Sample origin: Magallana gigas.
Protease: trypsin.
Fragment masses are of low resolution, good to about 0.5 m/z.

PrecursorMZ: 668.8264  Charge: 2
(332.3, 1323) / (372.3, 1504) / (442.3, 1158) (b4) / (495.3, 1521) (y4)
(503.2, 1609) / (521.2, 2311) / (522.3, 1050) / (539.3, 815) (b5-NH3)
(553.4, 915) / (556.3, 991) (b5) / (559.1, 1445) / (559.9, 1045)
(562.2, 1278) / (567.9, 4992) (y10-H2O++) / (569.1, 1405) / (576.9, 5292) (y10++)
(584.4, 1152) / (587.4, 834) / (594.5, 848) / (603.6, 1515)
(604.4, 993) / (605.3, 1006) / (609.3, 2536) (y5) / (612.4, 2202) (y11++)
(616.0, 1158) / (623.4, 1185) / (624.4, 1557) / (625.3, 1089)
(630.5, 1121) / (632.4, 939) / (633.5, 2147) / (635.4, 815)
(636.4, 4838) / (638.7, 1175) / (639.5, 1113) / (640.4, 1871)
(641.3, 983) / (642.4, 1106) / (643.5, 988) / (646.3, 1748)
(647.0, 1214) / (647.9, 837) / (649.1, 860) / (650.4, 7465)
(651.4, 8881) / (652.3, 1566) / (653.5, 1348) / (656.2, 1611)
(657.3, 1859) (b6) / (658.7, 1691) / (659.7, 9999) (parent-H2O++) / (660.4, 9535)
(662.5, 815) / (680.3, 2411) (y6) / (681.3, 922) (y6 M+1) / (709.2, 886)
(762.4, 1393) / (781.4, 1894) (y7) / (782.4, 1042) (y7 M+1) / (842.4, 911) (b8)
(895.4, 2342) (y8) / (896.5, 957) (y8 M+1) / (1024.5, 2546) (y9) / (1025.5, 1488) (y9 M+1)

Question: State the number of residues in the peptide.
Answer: The peptide has 12 residues.

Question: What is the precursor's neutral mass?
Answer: Multiplying (m/z − 1.00728) by 2 gives a neutral mass of 1335.638 Da.

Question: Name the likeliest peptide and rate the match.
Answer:
- IAQENTANYGQK 0.99

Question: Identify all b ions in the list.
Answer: b4, b5, b6 and b8.

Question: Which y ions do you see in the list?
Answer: y4, y5, y6, y7, y8, y9, y10 and y11.

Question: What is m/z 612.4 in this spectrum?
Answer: At m/z 612.4: y11++, corresponding to the last 11 residues (AQENTANYGQK), charge 2+.

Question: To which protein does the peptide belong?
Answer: Uncharacterized protein (A0A8W8JFP0), residues 2877 to 2888; it is shared, with other genes numbering 7.